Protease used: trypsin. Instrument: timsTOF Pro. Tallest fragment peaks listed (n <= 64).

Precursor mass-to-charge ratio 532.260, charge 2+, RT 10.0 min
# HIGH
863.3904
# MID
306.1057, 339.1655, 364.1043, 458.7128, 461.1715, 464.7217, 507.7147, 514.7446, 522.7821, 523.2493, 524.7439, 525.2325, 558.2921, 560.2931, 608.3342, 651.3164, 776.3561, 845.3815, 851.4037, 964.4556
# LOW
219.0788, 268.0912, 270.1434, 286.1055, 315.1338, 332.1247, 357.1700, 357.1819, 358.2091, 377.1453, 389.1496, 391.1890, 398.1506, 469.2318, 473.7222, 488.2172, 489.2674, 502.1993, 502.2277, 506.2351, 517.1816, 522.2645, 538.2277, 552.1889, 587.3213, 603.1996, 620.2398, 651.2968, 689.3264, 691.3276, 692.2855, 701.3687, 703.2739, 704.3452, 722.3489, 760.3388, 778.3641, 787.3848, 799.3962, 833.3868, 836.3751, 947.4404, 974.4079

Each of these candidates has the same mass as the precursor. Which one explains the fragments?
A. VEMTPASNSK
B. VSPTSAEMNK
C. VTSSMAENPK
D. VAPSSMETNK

Answer: C (VTSSMAENPK).

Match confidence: 99%
Peak assignments:
| m/z | ion |
|---|---|
| 358.2091 | y3 |
| 558.2921 | y5 |
| 689.3264 | y6 |
| 776.3561 | y7 |
| 863.3904 | y8 |
| 964.4556 | y9 |
| 506.2351 | b5 |
| 469.2318 | y4-H2O |
| 845.3815 | y8-H2O |
| 473.7222 | y9-H2O^2+ |
| 270.1434 | b3-H2O |
| 357.1819 | b4-H2O |
| 488.2172 | b5-H2O |
| 523.2493 | precursor-H2O^2+ |